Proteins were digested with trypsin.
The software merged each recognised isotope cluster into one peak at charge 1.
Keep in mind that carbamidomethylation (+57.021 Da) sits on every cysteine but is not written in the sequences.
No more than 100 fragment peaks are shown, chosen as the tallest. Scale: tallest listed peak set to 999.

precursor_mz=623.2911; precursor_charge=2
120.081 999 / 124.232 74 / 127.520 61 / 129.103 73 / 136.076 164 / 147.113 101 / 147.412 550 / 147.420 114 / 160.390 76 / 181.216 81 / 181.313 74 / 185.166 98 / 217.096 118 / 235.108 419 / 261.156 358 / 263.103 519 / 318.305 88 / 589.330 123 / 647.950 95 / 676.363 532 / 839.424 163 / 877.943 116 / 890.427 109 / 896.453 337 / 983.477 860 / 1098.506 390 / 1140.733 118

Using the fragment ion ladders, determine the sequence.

The 2+ precursor ion, m/z 623.2911, has neutral mass 1244.568 Da.

Reading the y ions from the C-terminus, with water plus a proton (19.018) as the start:
y1 147.113: +128.095 = K
y2 261.156: +114.043 = N
y(n) 589.330: +328.174 = an unassigned stretch
y(n) 676.363: +87.033 = S
y(n) 839.424: +163.061 = Y
y(n) 896.453: +57.029 = G
y(n) 983.477: +87.024 = S
y(n) 1098.506: +115.029 = D
Spacing between the final y ion and MH+: 147.07 = F

So far the sequence reads FDSGYS[328.174]NK, with masses in place of the unread parts.

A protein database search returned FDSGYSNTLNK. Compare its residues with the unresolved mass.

- NTL: calculated 328.175, observed 328.174
Peptide mass: 1244.567 Da (calculated).

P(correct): 99%
Annotated peaks:
120.081  imm(F)
983.477  y9
676.363  y6
263.103  b2
235.108  a2
1098.506  y10
261.156  y2
896.453  y8
136.076  imm(Y)
839.424  y7
589.330  y5
147.113  y1
129.103  y1-H2O